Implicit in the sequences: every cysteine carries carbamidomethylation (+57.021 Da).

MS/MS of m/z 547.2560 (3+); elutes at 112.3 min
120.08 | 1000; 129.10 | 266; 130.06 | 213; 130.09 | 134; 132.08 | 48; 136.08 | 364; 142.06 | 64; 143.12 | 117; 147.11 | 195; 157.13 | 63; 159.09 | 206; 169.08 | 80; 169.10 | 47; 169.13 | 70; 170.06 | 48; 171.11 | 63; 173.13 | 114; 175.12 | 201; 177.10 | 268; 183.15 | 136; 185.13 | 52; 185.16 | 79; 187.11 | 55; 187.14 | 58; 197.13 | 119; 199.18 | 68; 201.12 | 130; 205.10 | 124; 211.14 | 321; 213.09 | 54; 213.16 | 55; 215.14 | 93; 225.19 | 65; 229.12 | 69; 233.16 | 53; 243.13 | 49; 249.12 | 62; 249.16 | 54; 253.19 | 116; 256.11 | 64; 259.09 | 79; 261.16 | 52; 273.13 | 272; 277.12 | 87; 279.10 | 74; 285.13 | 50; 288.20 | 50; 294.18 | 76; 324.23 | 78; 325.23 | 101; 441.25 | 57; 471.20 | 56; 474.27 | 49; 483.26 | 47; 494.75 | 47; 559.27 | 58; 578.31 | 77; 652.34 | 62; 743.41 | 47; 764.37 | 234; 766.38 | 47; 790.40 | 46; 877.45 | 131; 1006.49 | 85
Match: NWGFEELGEHFFK
Confidence: 99%
Alternatives: none
Calculated mass: 1638.7467 Da
Precursor error: -0.3 ppm
Share of listed intensity explained: 38%
Order taken from the database: N1-E5, G8-E9
Peak identities:
120.08 | 1000 [imm F]; 129.10 | 266 [y1-H2O]; 130.06 | 213 [unknown]; 130.09 | 134 [y1-NH3]; 132.08 | 48 [unknown]; 136.08 | 364 [unknown]; 142.06 | 64 [unknown]; 143.12 | 117 [unknown]; 147.11 | 195 [y1]; 157.13 | 63 [unknown]; 159.09 | 206 [imm W]; 169.08 | 80 [unknown]; 169.10 | 47 [unknown]; 169.13 | 70 [unknown]; 170.06 | 48 [unknown]; 171.11 | 63 [unknown]; 173.13 | 114 [unknown]; 175.12 | 201 [unknown]; 177.10 | 268 [unknown]; 183.15 | 136 [unknown]; 185.13 | 52 [unknown]; 185.16 | 79 [unknown]; 187.11 | 55 [unknown]; 187.14 | 58 [unknown]; 197.13 | 119 [unknown]; 199.18 | 68 [unknown]; 201.12 | 130 [unknown]; 205.10 | 124 [unknown]; 211.14 | 321 [unknown]; 213.09 | 54 [unknown]; 213.16 | 55 [unknown]; 215.14 | 93 [unknown]; 225.19 | 65 [unknown]; 229.12 | 69 [unknown]; 233.16 | 53 [unknown]; 243.13 | 49 [unknown]; 249.12 | 62 [unknown]; 249.16 | 54 [unknown]; 253.19 | 116 [unknown]; 256.11 | 64 [unknown]; 259.09 | 79 [unknown]; 261.16 | 52 [unknown]; 273.13 | 272 [a2]; 277.12 | 87 [unknown]; 279.10 | 74 [unknown]; 285.13 | 50 [unknown]; 288.20 | 50 [unknown]; 294.18 | 76 [y2]; 324.23 | 78 [unknown]; 325.23 | 101 [unknown]; 441.25 | 57 [y3]; 471.20 | 56 [unknown]; 474.27 | 49 [unknown]; 483.26 | 47 [unknown]; 494.75 | 47 [y8-H2O++]; 559.27 | 58 [y9-H2O++]; 578.31 | 77 [y4]; 652.34 | 62 [unknown]; 743.41 | 47 [unknown]; 764.37 | 234 [y6]; 766.38 | 47 [unknown]; 790.40 | 46 [unknown]; 877.45 | 131 [y7]; 1006.49 | 85 [y8]

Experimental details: The protein sample was treated with trypsin for digestion. Tandem mass spectra were obtained on Q Exactive Plus by means of HCD fragmentation.